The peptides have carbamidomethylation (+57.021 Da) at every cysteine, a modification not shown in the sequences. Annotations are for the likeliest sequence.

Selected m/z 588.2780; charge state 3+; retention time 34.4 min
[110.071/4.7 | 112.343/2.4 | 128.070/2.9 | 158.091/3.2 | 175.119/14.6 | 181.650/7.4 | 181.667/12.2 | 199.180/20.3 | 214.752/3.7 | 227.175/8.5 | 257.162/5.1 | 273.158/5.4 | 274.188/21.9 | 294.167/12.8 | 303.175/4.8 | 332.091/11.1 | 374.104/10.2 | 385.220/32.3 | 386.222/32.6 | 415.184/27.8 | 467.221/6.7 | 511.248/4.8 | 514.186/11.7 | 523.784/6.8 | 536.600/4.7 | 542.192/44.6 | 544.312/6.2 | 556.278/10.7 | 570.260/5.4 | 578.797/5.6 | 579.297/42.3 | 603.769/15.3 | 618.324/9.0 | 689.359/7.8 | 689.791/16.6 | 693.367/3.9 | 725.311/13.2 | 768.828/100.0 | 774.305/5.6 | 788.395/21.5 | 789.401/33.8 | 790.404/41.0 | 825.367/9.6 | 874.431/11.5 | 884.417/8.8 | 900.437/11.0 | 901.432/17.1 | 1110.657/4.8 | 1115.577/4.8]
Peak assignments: y1 at 175.119, y2 at 303.175, y7++ at 467.221, y10++ at 603.769, y12++ at 689.791, y13++ at 725.311, y14++ at 768.828, y15++ at 825.367, b2 at 227.175, y1-NH3 at 158.091, a2 at 199.180
Putative peptide: LLSAGDSADRDQACQR
ID confidence: 0.99
Chemical formula: C68H115N25O28S | Monoisotopic mass: 1761.8064 Da | Error: +3.3 ppm | Bonds covered: 8 of 15 | Protein: Serine/threonine-protein kinase PknK (pknK, P9WI65) | Organism: Mycobacterium tuberculosis | Observed mass: 1761.812 Da | Order not fixed by the main ion series: G5-D6, S7-D9, R10-C14

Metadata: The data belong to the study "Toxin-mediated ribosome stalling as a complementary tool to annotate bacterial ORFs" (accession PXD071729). The sample was sourced from Mycobacterium tuberculosis H37Rv. Proteolysis was carried out with trypsin. Instrument = Orbitrap Eclipse.